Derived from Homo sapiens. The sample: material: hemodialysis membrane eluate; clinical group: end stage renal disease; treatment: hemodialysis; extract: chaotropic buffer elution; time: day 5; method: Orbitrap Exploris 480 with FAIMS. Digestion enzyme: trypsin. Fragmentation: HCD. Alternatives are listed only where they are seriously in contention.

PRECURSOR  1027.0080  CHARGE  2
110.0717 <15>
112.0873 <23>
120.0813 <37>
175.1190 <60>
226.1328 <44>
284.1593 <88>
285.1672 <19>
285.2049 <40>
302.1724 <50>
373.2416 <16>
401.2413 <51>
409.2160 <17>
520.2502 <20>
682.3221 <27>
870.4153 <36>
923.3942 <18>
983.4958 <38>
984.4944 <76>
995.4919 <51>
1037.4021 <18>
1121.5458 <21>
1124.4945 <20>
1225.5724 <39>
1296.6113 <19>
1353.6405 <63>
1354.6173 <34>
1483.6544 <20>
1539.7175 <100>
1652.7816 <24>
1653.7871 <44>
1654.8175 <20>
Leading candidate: STLVLGEGATEAEISMTSTR
Confidence: confident
Chemical formula: C84H145N23O34S; Mass error: -1.5 ppm; Backbone bonds with an ion: 10 of 19; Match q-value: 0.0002; Protein: Protein AMBP (AMBP, P02760); Organism: Homo sapiens; Neutral mass: 2052.001 Da; Termini: one end was not made by the enzyme; Order taken from the database: T2-L3, G6-E7, T10-E11, A12-I14, S15-T19
Annotation: 112.09 (immonium R-NH3); 175.12 (y1); 284.16 (b3-H2O); 302.17 (b3); 401.24 (b4); 682.32 (y6); 983.50 (y19++); 995.49 (y9); 1225.57 (y11); 1296.61 (y12); 1353.64 (y13); 1539.72 (y15); 1652.78 (y16); 1653.79 (y16 iso1)